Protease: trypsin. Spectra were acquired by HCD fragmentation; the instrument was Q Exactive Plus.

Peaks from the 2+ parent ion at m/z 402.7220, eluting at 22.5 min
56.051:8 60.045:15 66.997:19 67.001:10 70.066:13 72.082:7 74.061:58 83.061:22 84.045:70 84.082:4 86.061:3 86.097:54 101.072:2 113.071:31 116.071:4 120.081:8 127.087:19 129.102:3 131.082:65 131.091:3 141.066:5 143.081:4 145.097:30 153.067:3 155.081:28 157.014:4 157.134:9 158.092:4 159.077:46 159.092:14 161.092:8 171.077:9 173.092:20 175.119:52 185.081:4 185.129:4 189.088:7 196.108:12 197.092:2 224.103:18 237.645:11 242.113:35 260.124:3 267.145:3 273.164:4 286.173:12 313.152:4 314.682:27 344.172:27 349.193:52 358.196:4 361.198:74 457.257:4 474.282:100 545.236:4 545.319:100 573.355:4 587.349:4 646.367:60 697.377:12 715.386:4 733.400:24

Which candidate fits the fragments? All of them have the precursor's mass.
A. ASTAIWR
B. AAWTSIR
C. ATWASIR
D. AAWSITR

A
Counting the matched b and y ions gives 9 for A, 3 for B, 3 for C and 3 for D.

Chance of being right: 0.99
Peak assignments: 60.045: imm. S, 74.061: imm. T, 86.097: imm. L/I, 131.082: a2, 141.066: b2-H2O, 145.097: int(TA-CO), 155.081: int(TA-H2O), 157.134: int(AI-CO), 158.092: y1-NH3, 159.077: b2, 159.092: imm. W, 161.092: int(ST-CO), 171.077: int(ST-H2O), 173.092: int(TA), 175.119: y1, 185.129: int(AI), 189.088: int(ST), 242.113: b3-H2O, 260.124: b3, 273.164: y4++, 286.173: int(TAI), 313.152: b4-H2O, 314.682: y5-H2O++, 344.172: y2-NH3, 358.196: y6-H2O++, 361.198: y2, 457.257: y3-NH3, 474.282: y3, 545.319: y4, 646.367: y5, 715.386: y6-H2O, 733.400: y6